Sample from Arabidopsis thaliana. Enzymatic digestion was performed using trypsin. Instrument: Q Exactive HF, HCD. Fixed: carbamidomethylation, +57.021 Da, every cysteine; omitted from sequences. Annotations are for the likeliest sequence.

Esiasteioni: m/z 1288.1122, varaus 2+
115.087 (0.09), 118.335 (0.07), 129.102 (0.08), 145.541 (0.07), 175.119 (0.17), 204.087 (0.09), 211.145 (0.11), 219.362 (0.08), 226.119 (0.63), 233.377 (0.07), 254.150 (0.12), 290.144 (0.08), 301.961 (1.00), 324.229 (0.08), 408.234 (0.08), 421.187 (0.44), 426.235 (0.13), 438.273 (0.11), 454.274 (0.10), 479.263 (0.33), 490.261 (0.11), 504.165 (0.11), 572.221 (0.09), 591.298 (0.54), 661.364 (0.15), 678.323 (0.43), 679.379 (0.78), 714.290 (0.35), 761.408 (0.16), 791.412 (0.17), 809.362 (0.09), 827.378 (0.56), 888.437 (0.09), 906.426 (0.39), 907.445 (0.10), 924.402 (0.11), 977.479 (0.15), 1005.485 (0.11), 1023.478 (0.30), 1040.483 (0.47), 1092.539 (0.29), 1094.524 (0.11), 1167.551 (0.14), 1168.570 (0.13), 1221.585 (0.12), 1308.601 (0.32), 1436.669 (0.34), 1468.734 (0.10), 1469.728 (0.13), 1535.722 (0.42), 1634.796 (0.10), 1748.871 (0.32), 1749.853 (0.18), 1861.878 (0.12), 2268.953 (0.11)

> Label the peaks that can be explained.
421.19 -> y4 | 591.30 -> y6 +GL | 678.32 -> y7 +S | 791.41 -> y8 +L | 906.43 -> y9 +D | 1005.49 -> y10 +V | 1092.54 -> y11 +S | 1221.59 -> y12 +E | 1308.60 -> y13 +S | 1436.67 -> y14 +Q | 1535.72 -> y15 +V | 1634.80 -> y16 +V | 1748.87 -> y17 +N | 504.17 -> b5 | 714.29 -> b7 +PL | 827.38 -> b8 +L | 1040.48 -> b10 +NV | 129.10 -> y1-H2O | 888.44 -> y9-H2O | 809.36 -> b8-H2O | 924.40 -> b9-NH3 | 1023.48 -> b10-NH3 | 211.15 -> PL internal | 324.23 -> PLL internal | 438.27 -> PLLN internal

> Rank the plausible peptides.
DGTDDPLLNVVQSESVDLSGLGCGK [near certain, 99%]

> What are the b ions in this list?
b5, b7, b8 and b10.

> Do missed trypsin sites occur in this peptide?
The peptide contains none.

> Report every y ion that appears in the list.
y4, y6, y7, y8, y9, y10, y11, y12, y13, y14, y15, y16 and y17.